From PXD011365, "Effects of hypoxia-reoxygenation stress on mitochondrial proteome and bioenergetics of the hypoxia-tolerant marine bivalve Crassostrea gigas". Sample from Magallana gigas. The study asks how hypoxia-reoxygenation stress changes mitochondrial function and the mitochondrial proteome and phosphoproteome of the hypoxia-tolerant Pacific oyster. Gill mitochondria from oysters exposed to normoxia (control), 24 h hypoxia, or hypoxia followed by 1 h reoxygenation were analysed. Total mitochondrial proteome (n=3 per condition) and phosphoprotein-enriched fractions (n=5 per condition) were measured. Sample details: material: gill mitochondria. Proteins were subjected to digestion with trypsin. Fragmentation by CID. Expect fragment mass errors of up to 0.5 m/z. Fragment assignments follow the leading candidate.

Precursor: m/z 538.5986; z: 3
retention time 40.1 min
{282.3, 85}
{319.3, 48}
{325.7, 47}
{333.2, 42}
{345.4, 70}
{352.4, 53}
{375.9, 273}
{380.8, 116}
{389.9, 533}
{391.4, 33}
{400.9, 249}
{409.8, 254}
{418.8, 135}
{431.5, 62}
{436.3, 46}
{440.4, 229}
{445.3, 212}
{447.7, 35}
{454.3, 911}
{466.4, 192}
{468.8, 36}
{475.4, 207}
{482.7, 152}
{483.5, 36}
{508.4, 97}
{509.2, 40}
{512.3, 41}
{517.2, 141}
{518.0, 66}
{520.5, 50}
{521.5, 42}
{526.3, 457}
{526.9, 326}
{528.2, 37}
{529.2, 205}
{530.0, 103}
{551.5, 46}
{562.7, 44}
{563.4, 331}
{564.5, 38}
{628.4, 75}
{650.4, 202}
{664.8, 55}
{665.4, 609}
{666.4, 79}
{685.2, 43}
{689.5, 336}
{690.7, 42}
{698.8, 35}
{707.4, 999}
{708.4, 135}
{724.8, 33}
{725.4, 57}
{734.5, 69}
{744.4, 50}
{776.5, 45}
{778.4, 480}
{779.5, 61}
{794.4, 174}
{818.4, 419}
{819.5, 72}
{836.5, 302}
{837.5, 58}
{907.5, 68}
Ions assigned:
707.4	y7+
454.3	b7++
665.4	b5+
389.9	b6++
778.4	b6+
526.3	b9++
563.4	y5+
836.5	y8+
409.8	y8-H2O++
445.3	b7-H2O++
475.4	y9++
650.4	y6+
466.4	y4+
482.7	b8++
517.2	b9-H2O++
418.8	y8++
708.4	y7+ M+1
282.3	y5++
666.4	b5+ M+1
734.5	b13++
907.5	b7+
779.5	b6+ M+1
837.5	y8+ M+1
319.3	y3+
333.2	b5++
564.5	y5+ M+1
Interpretation: YRDTEIEGSPFTAK - 0.99
PTMs: none
Theoretical neutral mass: 1612.7733 Da
Error: +0.4 ppm
Cleavages seen: 8 of 13
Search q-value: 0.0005